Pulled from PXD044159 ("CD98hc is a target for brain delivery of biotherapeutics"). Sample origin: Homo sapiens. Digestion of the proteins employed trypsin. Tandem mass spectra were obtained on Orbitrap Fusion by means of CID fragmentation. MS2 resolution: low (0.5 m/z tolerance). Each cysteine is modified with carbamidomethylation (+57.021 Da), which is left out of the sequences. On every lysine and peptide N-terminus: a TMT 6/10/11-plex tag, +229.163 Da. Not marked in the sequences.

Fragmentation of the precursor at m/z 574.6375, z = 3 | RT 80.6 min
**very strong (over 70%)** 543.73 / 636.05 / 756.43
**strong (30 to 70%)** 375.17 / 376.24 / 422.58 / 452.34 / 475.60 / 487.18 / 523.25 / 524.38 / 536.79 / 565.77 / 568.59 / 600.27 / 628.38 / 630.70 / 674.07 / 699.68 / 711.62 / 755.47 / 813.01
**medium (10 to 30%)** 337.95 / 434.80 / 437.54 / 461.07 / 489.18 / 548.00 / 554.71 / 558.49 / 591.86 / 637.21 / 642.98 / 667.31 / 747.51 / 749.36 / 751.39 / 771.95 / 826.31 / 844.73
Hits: {"VQDSNAEILANYR": 0.99}
Molecular formula: C71[13C]4H121N20[15N]O25 | Theoretical neutral mass: 1720.8947 Da | Mass error: -2.3 ppm | Explained intensity: 37% | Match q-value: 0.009
Fragment annotation:
337.95,y2
375.17,y6²⁺
422.58,b6²⁺
452.34,y3
475.60,y8²⁺
487.18,b7²⁺
523.25,y4
543.73,b8²⁺
568.59,precursor-H2O³⁺
600.27,b9²⁺
636.05,y5 or b10²⁺
749.36,y6
826.31,b6-H2O